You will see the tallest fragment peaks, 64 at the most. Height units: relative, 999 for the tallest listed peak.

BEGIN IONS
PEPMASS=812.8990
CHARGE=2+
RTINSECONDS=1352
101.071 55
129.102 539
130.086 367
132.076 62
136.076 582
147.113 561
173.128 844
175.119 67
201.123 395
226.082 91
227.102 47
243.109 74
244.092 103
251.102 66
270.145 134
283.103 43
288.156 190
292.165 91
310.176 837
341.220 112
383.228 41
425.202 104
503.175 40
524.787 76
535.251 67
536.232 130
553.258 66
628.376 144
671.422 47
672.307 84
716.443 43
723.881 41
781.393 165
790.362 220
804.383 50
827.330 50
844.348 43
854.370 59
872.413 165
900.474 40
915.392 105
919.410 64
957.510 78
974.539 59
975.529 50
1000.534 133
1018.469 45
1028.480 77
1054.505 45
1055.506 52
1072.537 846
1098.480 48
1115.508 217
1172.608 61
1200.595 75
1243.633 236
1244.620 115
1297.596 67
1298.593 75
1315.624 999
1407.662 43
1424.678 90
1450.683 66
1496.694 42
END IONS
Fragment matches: 147.113 = y1; 310.176 = y2; 425.202 = y3; 553.258 = y4; 1424.678 = y13; 201.123 = b2; 288.156 = b3; 628.376 = b6; 957.510 = b10; 1072.537 = b11; 1200.595 = b12; 1315.624 = b13; 129.102 = y1-18; 130.086 = y1-17; 292.165 = y2-18; 535.251 = y4-18; 536.232 = y4-17; 270.145 = b3-18; 383.228 = b4-18; 1055.506 = b11-17; 1298.593 = b13-17; 173.128 = a2; 1172.608 = a12; 804.383 = precursor-17^2; 244.092 = int. DQ; 101.071 = Q immonium; 136.076 = Y immonium
Top hit: SLSLARANSGDQDYK
Conf.: confident, 99%
Modifications: none; Error: -1.1 ppm; Bonds covered: 8 of 14

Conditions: Sample conditions: run type: standard. The peptide ions were fragmented by HCD. These are synthetic peptides, not a digest.